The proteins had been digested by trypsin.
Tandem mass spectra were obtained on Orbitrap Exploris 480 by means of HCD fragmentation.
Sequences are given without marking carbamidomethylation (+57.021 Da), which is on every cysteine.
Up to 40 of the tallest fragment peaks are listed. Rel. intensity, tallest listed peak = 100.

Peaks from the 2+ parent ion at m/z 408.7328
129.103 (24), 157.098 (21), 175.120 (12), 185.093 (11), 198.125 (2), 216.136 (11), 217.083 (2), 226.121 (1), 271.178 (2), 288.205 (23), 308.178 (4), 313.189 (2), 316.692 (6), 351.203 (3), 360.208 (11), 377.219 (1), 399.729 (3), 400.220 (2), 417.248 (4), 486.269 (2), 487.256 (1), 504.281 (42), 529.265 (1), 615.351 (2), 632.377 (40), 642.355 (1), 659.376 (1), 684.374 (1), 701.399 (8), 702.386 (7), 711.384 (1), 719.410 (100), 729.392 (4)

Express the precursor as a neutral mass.
Subtract 1.00728 from the m/z and multiply the result by 2: 815.451 Da.

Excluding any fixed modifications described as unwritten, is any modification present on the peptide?
Modifications to report: none.

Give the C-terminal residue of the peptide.
Arginine, symbol R.

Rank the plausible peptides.
1. PSKSELR (confidence 99%)

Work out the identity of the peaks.
m/z 157.098: a2
m/z 175.120: y1
m/z 185.093: b2
m/z 198.125: internal SK-H2O
m/z 216.136: internal SK
m/z 217.083: internal SE
m/z 271.178: y2-NH3
m/z 288.205: y2
m/z 308.178: y5-NH3++
m/z 313.189: b3
m/z 316.692: y5++
m/z 351.203: y6-H2O++
m/z 360.208: y6++
m/z 399.729: parent-H2O++
m/z 400.220: b4
m/z 417.248: y3
m/z 486.269: y4-H2O
m/z 487.256: y4-NH3
m/z 504.281: y4
m/z 529.265: b5
m/z 615.351: y5-NH3
m/z 632.377: y5
m/z 642.355: b6
m/z 701.399: y6-H2O
m/z 702.386: y6-NH3
m/z 719.410: y6